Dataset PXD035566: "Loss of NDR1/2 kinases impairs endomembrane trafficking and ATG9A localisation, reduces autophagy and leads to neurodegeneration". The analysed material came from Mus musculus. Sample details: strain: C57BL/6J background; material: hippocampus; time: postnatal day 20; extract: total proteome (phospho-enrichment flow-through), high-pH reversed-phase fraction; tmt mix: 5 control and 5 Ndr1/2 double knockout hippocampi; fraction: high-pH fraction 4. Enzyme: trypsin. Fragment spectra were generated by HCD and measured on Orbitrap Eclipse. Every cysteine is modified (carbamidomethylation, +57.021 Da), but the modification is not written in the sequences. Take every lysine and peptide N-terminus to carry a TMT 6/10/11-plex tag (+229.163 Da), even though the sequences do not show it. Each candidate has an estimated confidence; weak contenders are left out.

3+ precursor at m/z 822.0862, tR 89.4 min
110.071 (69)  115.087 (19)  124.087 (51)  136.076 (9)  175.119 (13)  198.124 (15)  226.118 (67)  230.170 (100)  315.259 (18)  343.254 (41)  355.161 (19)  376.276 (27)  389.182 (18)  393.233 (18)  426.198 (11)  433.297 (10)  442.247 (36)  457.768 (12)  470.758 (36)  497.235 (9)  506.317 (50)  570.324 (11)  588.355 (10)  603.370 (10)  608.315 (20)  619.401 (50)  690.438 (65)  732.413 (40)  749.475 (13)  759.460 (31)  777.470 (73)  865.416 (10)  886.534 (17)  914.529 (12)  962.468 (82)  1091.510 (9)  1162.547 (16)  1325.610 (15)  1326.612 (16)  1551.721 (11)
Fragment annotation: 110.071 -> imm. H | 136.076 -> imm. Y | 175.119 -> y1 | 198.124 -> internal-PQ-CO | 226.118 -> internal-PQ | 230.170 -> intact tag | 315.259 -> a1 | 343.254 -> b1 | 355.161 -> internal-AEPG | 389.182 -> internal-PQY | 426.198 -> internal-PGAEA | 457.768 -> b6++ | 497.235 -> internal-PGAEAA | 506.317 -> b2 | 570.324 -> b8++ | 608.315 -> y6 | 619.401 -> b3 | 690.438 -> b4 | 749.475 -> a5 | 759.460 -> b5-H2O | 777.470 -> b5 | 865.416 -> y9 | 886.534 -> a6 | 914.529 -> b6 | 962.468 -> y10 | 1091.510 -> y11 | 1162.547 -> y12 | 1325.610 -> y13 | 1326.612 -> y13 M+1
Top hit: LYLASHPQYAEPGAEAAFSGR
Conf.: secure, 99%
PTMs: only the fixed ones; Formula: C109[13C]4H167N28[15N]O33; Calculated mass: 2463.2386 Da; Bonds covered: 13 of 20; Protein: SH2B adapter protein 1 (Sh2b1, Q91ZM2); Residues: 47-67; Precursor neutral mass: 2463.237 Da